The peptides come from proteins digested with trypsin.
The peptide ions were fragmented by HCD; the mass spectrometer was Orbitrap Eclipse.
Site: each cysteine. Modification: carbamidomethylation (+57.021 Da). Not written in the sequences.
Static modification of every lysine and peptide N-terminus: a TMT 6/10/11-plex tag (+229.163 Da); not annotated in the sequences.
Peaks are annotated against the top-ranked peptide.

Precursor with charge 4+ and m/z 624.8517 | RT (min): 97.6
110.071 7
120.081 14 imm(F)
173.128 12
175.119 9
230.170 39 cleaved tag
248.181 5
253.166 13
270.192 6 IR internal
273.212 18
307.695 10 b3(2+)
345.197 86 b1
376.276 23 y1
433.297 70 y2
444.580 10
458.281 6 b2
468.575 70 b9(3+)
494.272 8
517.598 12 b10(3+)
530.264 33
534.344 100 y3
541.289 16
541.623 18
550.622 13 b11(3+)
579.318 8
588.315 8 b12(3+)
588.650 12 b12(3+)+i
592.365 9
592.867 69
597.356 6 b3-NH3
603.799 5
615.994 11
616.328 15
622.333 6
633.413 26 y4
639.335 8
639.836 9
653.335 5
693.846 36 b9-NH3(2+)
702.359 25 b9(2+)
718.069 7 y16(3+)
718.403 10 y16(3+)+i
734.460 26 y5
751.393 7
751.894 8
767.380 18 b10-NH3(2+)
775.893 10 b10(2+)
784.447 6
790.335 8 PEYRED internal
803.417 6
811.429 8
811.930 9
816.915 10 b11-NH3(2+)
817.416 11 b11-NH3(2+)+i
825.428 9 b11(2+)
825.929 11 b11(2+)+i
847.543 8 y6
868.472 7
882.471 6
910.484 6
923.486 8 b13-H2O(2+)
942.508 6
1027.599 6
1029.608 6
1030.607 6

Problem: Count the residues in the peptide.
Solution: Residues: 17.

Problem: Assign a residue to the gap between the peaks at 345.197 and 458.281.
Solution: A gap of 113.084 fits leucine or isoleucine (L/I), residue mass 113.084.

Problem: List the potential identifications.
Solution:
#1 DIRPEYREDFVLTVTGK: 99%

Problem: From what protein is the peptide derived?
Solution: Nuclear factor 1 A-type (Nfia, Q02780), residues 105 to 121.

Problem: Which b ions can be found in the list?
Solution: b1, b2, b3, b9, b10, b11 and b12.

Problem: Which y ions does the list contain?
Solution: y1, y2, y3, y4, y5, y6 and y16.